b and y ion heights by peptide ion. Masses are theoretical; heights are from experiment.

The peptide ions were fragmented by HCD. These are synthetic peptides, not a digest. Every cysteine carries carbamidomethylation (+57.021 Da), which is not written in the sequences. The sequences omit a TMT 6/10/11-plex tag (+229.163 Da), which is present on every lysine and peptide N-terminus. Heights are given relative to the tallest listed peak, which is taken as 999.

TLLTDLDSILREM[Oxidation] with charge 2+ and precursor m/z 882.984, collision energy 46
166.053: I = 30 y1
295.096: I = 10 y2
331.218: I = 999 b1
444.302: I = 679 b2
557.386: I = 380 b3
658.434: I = 130 b4
735.940: I = 30 b11^2
764.397: I = 10 y6
773.461: I = 519 b5
800.461: I = 30 b12^2
886.545: I = 50 b6
1001.572: I = 200 b7
1088.604: I = 100 b8
1201.688: I = 10 b9
1314.772: I = 10 b10

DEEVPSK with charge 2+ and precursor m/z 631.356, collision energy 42
345.197: I = 280 b1
376.276: I = 240 y1
463.308: I = 90 y2
474.240: I = 240 b2
560.361: I = 979 y3
603.282: I = 999 b3
659.429: I = 150 y4
702.351: I = 490 b4
788.472: I = 50 y5
799.404: I = 30 b5
886.436: I = 20 b6
917.514: I = 70 y6

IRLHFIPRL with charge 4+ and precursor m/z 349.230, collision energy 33
193.132: I = 20 y3^2
250.181: I = 130 b2^2
250.504: I = 30 b4^3
288.203: I = 40 y2
306.723: I = 30 b3^2
343.254: I = 10 b1
375.253: I = 999 b4^2
385.256: I = 869 y3
448.787: I = 160 b5^2
498.340: I = 40 y4
499.355: I = 20 b2
612.439: I = 50 b3
645.408: I = 20 y5
749.498: I = 70 b4

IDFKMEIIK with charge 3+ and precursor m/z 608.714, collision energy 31
343.254: I = 111 b1
376.276: I = 222 y1
458.281: I = 444 b2
481.807: I = 111 b4^2
489.360: I = 222 y2
547.328: I = 111 b5^2
602.444: I = 111 y3
611.849: I = 444 b6^2
668.391: I = 222 b7^2
683.930: I = 999 y7^2
724.933: I = 222 b8^2
741.444: I = 444 y8^2

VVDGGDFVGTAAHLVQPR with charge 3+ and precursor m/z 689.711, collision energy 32
175.119: I = 80 y1
272.172: I = 290 y2
329.239: I = 170 b1
375.224: I = 529 y6^2
400.230: I = 240 y3
410.743: I = 170 y7^2
428.307: I = 120 b2
446.262: I = 150 y8^2
496.785: I = 140 y9^2
499.299: I = 490 y4
525.296: I = 270 y10^2
543.334: I = 250 b3
574.830: I = 120 y11^2
600.355: I = 30 b4
612.383: I = 569 y5
648.365: I = 120 y12^2
657.377: I = 80 b5
705.878: I = 20 y13^2
728.375: I = 190 b13^2
749.442: I = 509 y6
762.900: I = 40 y15^2
772.404: I = 999 b6
784.917: I = 100 b14^2
820.479: I = 350 y7
834.451: I = 60 b15^2
869.947: I = 20 y17^2
891.516: I = 220 y8
898.481: I = 50 b16^2
919.472: I = 619 b7
992.564: I = 90 y9
1018.541: I = 130 b8
1049.585: I = 410 y10
1075.562: I = 70 b9
1148.653: I = 50 y11
1176.610: I = 20 b10
1247.647: I = 30 b11
1318.684: I = 60 b12

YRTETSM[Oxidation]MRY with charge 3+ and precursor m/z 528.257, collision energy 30
182.081: I = 642 y1
275.171: I = 514 b2^2
325.695: I = 100 b3^2
338.182: I = 128 y2
390.216: I = 999 b4^2
393.234: I = 71 b1
402.673: I = 157 y6^2
440.740: I = 157 b5^2
469.223: I = 357 y3
484.256: I = 414 b6^2
557.774: I = 899 b7^2
616.258: I = 214 y4
623.294: I = 400 b8^2
703.290: I = 343 y5
804.338: I = 328 y6
1034.428: I = 71 y8

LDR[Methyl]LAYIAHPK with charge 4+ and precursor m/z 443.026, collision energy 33
237.168: I = 769 y2^2
305.697: I = 40 y3^2
314.703: I = 20 b3^2
376.276: I = 440 y1
406.763: I = 50 b5^2
432.926: I = 40 b9^3
437.941: I = 20 y9^3
458.281: I = 40 b2
473.328: I = 999 y2
488.295: I = 270 b6^2
514.808: I = 10 y7^2
544.837: I = 519 b7^2
580.355: I = 879 b8^2
648.885: I = 50 b9^2
975.582: I = 30 b6
1088.667: I = 20 b7
1159.704: I = 70 b8

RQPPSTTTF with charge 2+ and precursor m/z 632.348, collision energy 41
166.086: I = 785 y1
267.134: I = 500 y2
354.721: I = 309 b4^2
386.271: I = 999 b1
398.237: I = 309 b5^2
448.761: I = 309 b6^2
499.285: I = 285 b7^2
514.330: I = 452 b2
549.809: I = 166 b8^2
653.314: I = 95 y6
750.367: I = 452 y7
795.467: I = 143 b5
896.515: I = 190 b6
997.563: I = 71 b7

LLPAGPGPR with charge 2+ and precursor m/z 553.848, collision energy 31
175.119: I = 50 y1
272.172: I = 20 y2
326.182: I = 20 y7^2
343.254: I = 629 b1
426.246: I = 60 y4
456.338: I = 839 b2
483.267: I = 50 y5
624.428: I = 240 b4
651.357: I = 999 y7
681.450: I = 480 b5
764.441: I = 599 y8
835.524: I = 320 b7

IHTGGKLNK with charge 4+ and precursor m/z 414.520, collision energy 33
240.660: I = 470 b2^2
291.184: I = 180 b3^2
319.695: I = 60 b4^2
343.254: I = 589 b1
348.206: I = 60 b5^2
351.559: I = 130 b6^3
376.276: I = 639 y1
427.268: I = 80 b8^3
480.313: I = 509 b2
480.834: I = 110 y4^2
490.319: I = 420 y2
509.345: I = 310 y5^2
537.855: I = 999 y6^2
588.379: I = 549 y7^2
603.403: I = 190 y3

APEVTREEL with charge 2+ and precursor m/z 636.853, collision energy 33
132.102: I = 50 y1
261.145: I = 10 y2
301.207: I = 999 b1
390.187: I = 10 y3
398.260: I = 10 b2
442.264: I = 200 b6^2
486.753: I = 60 y8^2
506.785: I = 120 b7^2
527.303: I = 190 b3
546.288: I = 20 y4
571.306: I = 280 b8^2
626.371: I = 170 b4
647.336: I = 30 y5
727.419: I = 50 b5
746.404: I = 70 y6
875.447: I = 10 y7
972.500: I = 330 y8

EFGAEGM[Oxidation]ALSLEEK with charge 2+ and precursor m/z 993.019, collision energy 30
359.213: I = 999 b1
376.276: I = 779 y1
505.318: I = 599 y2
506.281: I = 440 b2
563.303: I = 210 b3
634.340: I = 789 b4
747.445: I = 280 y4
763.382: I = 649 b5
813.916: I = 40 y13^2
820.404: I = 240 b6
834.477: I = 649 y5
947.561: I = 340 y6
967.439: I = 150 b7
1018.598: I = 280 y7
1038.476: I = 140 b8
1151.560: I = 100 b9
1222.655: I = 170 y9
1238.592: I = 50 b10
1351.677: I = 110 b11
1479.756: I = 50 y12
1480.719: I = 160 b12
1609.762: I = 50 b13

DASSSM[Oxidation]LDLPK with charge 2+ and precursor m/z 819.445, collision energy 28
345.197: I = 230 b1
376.276: I = 220 y1
416.234: I = 160 b2
473.328: I = 999 y2
503.266: I = 120 b3
586.413: I = 929 y3
590.298: I = 100 b4
677.330: I = 80 b5
701.440: I = 100 y4
814.524: I = 70 y5
824.366: I = 60 b6
937.450: I = 30 b7
961.559: I = 10 y6
1052.477: I = 320 b8
1135.623: I = 10 y8
1165.561: I = 140 b9
1222.655: I = 20 y9
1293.692: I = 30 y10